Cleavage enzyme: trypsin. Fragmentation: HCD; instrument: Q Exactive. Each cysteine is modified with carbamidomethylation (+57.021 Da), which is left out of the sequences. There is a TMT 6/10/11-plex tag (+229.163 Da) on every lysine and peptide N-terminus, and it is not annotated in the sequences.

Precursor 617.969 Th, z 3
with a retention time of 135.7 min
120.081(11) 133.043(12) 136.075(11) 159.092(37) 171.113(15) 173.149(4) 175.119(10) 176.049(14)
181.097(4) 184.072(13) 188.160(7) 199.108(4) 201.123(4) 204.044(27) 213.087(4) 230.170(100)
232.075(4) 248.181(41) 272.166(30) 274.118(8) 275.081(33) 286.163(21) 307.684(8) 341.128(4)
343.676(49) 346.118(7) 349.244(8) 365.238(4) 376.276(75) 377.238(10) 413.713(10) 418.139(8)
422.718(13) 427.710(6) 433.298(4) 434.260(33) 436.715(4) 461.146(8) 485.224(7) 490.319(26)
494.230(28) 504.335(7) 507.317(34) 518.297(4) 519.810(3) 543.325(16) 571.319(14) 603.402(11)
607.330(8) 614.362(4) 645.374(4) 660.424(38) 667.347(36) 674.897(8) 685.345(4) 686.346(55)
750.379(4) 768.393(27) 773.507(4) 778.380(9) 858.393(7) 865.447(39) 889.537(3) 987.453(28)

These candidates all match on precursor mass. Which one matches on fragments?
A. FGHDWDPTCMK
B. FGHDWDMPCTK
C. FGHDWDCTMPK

A fits best.

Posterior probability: 99%
Marked peaks:
376.276 y1
507.317 y2
667.347 y3
768.393 y4
865.447 y5
377.238 b1
434.260 b2
571.319 b3
286.163 b3²⁺
686.346 b4
343.676 b4²⁺
436.715 b5²⁺
987.453 b6
494.230 b6²⁺
750.379 y4-H2O
427.710 b5-H2O²⁺
485.224 b6-H2O²⁺
349.244 a1
543.325 a3
171.113 internal-PT-CO
181.097 internal-PT-H2O
199.108 internal-PT
213.087 internal-DP
120.081 F immonium
133.043 C(cam) immonium
159.092 W immonium
230.170 intact tag